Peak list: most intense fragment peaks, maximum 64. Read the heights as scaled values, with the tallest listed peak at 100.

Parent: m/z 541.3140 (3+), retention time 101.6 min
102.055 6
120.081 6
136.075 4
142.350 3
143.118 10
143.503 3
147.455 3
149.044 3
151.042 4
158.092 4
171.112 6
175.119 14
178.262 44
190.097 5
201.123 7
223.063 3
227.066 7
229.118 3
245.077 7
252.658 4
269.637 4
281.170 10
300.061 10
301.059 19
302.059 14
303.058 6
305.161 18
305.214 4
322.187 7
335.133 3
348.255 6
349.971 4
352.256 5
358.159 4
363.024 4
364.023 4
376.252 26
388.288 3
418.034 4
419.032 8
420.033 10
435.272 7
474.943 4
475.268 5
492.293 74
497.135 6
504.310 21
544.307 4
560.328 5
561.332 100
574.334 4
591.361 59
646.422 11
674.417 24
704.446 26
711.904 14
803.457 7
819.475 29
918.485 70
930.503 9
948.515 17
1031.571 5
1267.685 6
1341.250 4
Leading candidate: (tmtpro)-AQGLEDLVGIFR (99%)
Modifications: a TMTpro tag on the N-terminus
Molecular formula: C67[13C]7H121N17[15N]2O21
Calculated monoisotopic mass: 1620.9160 Da
Matched intensity: 73%
Backbone bonds with an ion: 11 of 11
From protein: WD repeat, SAM and U-box domain-containing protein 1 (Wdsub1, Q9D0I6)
Residues: 341-352
Taxon: Mus musculus
Peak labels:
imm. E: 102.055
imm. F: 120.081
internal-GL-CO: 143.118
y1-NH3: 158.092
internal-GL: 171.112
y1: 175.119
internal-DL-CO: 201.123
internal-ED-H2O: 227.066
internal-DL: 229.118
internal-ED: 245.077
y2-NH3: 305.161
whole tag: 305.214
y2: 322.187
a1: 348.255
internal-LED: 358.159
b1: 376.252
y3: 435.272
y4-NH3: 475.268
y4: 492.293
b2: 504.310
b3-NH3: 544.307
b3: 561.332
y5-NH3: 574.334
y5: 591.361
a4: 646.422
b4: 674.417
y6: 704.446
b5: 803.457
y7: 819.475
b6: 918.485
y8-H2O: 930.503
y8: 948.515
b7: 1031.571

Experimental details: The sample originates from Mus musculus. Proteolysis was carried out with trypsin. The fragmentation method was HCD, and the measurements were made on Orbitrap Fusion Lumos.